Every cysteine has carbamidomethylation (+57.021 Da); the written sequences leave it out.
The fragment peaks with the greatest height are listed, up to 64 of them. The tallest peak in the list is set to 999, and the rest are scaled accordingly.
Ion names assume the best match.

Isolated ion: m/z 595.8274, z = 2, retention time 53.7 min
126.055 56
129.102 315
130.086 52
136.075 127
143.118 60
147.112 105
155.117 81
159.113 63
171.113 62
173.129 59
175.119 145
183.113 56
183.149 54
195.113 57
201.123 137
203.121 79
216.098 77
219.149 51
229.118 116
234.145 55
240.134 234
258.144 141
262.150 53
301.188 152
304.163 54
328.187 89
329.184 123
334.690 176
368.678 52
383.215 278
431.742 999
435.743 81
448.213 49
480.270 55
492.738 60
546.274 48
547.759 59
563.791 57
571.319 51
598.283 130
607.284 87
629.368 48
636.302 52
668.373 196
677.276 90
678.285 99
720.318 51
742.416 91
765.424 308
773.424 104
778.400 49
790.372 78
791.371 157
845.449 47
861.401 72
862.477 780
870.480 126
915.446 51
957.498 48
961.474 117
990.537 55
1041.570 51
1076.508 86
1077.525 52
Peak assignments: y1 +R at 175.119, y5 at 571.319, y6 +P at 668.373, y6++ at 334.690, y7 +P at 765.424, y7++ at 383.215, y8 +P at 862.477, y8++ at 431.742, y10 +GA at 990.537, b2 +LS at 201.123, b3 +G at 258.144, b4 +A at 329.184, y8-NH3 at 845.449, b2-H2O at 183.113, b3-H2O at 240.134, a2 at 173.129, a4 at 301.188, GL-CO internal at 143.118, GL internal at 171.113, PP internal at 195.113, SGA internal at 216.098
Match: LSGAPPPPEGLR 99%
Error: -4.4 ppm; Matched intensity: 55%; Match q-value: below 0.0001; Source protein: Conserved oligomeric Golgi complex subunit 4 (Cog4, G3HAF3); Protein's organism: Cricetulus griseus

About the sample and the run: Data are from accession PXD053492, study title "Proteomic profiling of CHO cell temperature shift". Sample species: Cricetulus griseus. Conditions of this sample: strain: CHO-K1 (monoclonal antibody producing); material: cells; medium: SFM-II; treatment: 37 °C (no shift). Proteolytic enzyme: trypsin. How were the spectra acquired? On Orbitrap Eclipse, using HCD.